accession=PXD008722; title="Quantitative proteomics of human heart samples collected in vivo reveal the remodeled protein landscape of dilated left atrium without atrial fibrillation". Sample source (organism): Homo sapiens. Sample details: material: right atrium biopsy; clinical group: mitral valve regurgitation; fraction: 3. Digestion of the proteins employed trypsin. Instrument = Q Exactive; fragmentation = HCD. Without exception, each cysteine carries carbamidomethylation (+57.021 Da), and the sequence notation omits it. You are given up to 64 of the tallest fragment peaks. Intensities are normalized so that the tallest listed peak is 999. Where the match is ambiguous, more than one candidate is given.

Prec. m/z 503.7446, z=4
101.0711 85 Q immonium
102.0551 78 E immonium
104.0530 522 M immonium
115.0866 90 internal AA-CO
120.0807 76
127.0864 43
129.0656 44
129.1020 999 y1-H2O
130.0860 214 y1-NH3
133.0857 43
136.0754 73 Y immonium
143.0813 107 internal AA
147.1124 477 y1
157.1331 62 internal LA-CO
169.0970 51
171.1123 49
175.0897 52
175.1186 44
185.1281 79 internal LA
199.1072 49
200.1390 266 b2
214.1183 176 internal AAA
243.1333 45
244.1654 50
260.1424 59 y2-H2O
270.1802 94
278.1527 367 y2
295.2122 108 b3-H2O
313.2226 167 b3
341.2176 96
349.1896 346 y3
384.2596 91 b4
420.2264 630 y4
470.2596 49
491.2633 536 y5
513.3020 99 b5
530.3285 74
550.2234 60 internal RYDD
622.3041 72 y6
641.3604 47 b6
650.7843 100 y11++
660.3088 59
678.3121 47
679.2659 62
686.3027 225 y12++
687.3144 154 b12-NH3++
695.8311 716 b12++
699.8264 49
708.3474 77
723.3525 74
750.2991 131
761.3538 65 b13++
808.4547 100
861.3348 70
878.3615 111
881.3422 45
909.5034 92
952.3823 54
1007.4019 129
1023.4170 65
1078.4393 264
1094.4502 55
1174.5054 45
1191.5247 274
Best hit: AKLAEQAERYDDMAAAMK (almost certain)
Modifications: none
Theoretical neutral mass: 2010.9503 Da
Precursor mass error: -0.5 ppm
Bonds covered: 12 of 17
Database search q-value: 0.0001
From protein: 14-3-3 protein beta/alpha (YWHAB, P31946)
Protein's organism: Homo sapiens
Observed mass: 2010.949 Da
Stretches of unproven order: A1-K2, E8-D12